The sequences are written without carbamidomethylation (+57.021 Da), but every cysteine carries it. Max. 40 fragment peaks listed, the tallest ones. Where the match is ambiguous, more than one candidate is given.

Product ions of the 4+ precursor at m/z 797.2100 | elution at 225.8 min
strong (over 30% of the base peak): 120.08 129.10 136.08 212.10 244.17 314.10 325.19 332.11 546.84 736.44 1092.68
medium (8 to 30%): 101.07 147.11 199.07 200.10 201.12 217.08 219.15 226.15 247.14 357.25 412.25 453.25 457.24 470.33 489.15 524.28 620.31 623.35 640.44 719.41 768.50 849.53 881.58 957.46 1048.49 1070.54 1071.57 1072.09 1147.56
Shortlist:
- N(+0.98)DEELNKLLGKVTIAQGGVLPNIQAVLLPK (prob. 0.85)
Modifications: deamidation on N1
Precursor mass error: +1.2 ppm
Matched intensity: 57%
Backbone bonds with an ion: 11 of 29
Precursor neutral mass: 3184.811 Da
Order taken from the database: N1-E4, L5-L8, G10-L20, P21-N22, A25-V26
Marked peaks: 147.11 (y1); 244.17 (y2); 357.25 (y3); 470.33 (y4); 640.44 (y6); 768.50 (y7); 881.58 (y8); 1092.68 (y10); 546.84 (y10^2); 489.15 (b4); 957.46 (b8); 1070.54 (b9); 129.10 (y1-H2O); 226.15 (y2-H2O); 332.11 (a3); 325.19 (LPN internal); 412.25 (IQAV internal); 453.25 (PNIQ internal); 524.28 (PNIQA internal); 623.35 (PNIQAV internal); 101.07 (imm Q)

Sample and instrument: The sample derives from Homo sapiens. Conditions of this sample: material: peripheral blood mononuclear cells; treatment: untreated control; extract: nuclear proteins; method: Q Exactive LC-MS/MS. For digestion, trypsin was used. These are HCD spectra.